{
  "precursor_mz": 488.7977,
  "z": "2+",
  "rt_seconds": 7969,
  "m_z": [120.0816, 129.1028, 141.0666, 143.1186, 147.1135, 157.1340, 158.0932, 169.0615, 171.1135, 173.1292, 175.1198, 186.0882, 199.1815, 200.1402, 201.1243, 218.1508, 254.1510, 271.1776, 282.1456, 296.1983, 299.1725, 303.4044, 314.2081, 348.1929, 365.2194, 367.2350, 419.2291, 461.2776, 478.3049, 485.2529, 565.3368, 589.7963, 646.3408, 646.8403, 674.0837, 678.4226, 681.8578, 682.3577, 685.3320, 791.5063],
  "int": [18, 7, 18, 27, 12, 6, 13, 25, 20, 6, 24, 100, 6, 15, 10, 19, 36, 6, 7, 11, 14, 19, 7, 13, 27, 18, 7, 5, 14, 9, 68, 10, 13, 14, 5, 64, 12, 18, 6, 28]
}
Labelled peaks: y1 (147.1135), y2 (218.1508), y3 (365.2194), y4 (478.3049), y5 (565.3368), y6 (678.4226), y7 (791.5063), b2 (186.0882), b3 (299.1725), y1-H2O (129.1028), y2-H2O (200.1402), y2-NH3 (201.1243), y3-NH3 (348.1929), y4-NH3 (461.2776), b2-NH3 (169.0615), b3-NH3 (282.1456), a2 (158.0932), a3 (271.1776), internal ILS-H2O (296.1983), internal ILS (314.2081), internal SLFA (419.2291), F immonium (120.0816)
Best hit: ANILSLFAK
Confidence in the match: 0.99
Mods: none | Chemical formula: C46H77N11O12 | Precursor error: +5.7 ppm | Cleavages seen: 7 of 8 | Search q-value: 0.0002 | Taxon: Drosophila melanogaster | Residues whose order the peaks leave open: A1-N2

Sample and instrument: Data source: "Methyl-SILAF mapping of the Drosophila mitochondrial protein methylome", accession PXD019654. The sample was prepared from Drosophila melanogaster. Digest: trypsin. Fragment ions were generated by HCD.